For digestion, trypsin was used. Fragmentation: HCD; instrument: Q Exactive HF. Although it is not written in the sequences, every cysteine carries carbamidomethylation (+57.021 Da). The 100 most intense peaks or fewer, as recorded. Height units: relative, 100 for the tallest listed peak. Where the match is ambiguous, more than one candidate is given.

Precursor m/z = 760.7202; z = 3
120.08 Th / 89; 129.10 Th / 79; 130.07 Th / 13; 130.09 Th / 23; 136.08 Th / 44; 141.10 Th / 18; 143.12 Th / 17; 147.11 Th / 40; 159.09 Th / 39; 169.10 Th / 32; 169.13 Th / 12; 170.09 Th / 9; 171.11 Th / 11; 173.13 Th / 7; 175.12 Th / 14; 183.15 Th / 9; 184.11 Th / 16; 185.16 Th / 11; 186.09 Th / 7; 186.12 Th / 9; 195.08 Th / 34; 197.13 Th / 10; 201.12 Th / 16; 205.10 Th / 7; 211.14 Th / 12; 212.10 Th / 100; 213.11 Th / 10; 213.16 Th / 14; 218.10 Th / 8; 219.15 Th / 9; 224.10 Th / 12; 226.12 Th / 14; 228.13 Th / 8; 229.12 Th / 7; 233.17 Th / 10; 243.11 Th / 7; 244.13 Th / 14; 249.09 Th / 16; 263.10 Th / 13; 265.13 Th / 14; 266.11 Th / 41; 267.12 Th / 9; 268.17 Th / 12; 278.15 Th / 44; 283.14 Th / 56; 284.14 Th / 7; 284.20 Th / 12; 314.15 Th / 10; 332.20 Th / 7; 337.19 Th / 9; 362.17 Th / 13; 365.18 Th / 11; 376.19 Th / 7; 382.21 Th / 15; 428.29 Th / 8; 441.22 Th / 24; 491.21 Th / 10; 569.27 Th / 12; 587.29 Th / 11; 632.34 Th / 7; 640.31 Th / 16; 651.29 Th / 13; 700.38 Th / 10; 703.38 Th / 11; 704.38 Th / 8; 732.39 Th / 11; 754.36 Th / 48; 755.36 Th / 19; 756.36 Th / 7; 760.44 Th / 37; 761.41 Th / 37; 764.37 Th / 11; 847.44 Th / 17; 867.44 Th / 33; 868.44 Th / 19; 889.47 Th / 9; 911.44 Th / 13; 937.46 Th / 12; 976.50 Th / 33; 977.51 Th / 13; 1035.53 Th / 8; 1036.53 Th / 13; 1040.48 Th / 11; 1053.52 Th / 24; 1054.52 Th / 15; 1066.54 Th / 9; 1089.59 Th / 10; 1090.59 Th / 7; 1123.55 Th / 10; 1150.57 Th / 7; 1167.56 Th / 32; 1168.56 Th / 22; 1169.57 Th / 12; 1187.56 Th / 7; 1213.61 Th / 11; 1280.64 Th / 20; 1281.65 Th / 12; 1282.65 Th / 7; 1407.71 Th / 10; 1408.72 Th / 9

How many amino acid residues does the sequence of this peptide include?
19 residues.

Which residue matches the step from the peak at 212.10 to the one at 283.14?
gap=71.04; residue=alanine (A); residue mass=71.04

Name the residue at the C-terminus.
Lysine [K].

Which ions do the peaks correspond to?
147.11 y1 +K | 278.15 y2 +M | 441.22 y3 +Y | 569.27 y4 +Q | 640.31 y5 +A | 754.36 y6 +N | 867.44 y7 +I | 1053.52 y8 +W | 1167.56 y9 +N | 1280.64 y10 +L | 212.10 b2 +NP | 283.14 b3 +A | 382.21 b4 +V | 129.10 y1-18 | 130.09 y1-17 | 195.08 b2-17 | 265.13 b3-18 | 266.11 b3-17 | 847.44 b15-18^2 | 184.11 a2 | 141.10 int. PA-28 | 143.12 int. AV-28 | 169.10 int. PA | 171.11 int. AV | 186.09 int. NA | 201.12 int. DI-28 | 228.13 int. LN | 229.12 int. DI | 244.13 int. DK | 263.10 int. FD | 268.17 int. PAV | 314.15 int. NAQ | 362.17 int. VFD | 376.19 int. FDI | 491.21 int. FDID | 120.08 imm F | 136.08 imm Y | 159.09 imm W | 213.11 b2 M+1 | 267.12 b3-17 M+1 | 284.14 b3 M+1 | 755.36 y6 M+1 | 756.36 y6 M+2 | 868.44 y7 M+1 | 1054.52 y8 M+1 | 1168.56 y9 M+1 | 1169.57 y9 M+2 | 1281.65 y10 M+1 | 1282.65 y10 M+2

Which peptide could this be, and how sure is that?
* NPAVFDIDKLNWINAQYMK [99%]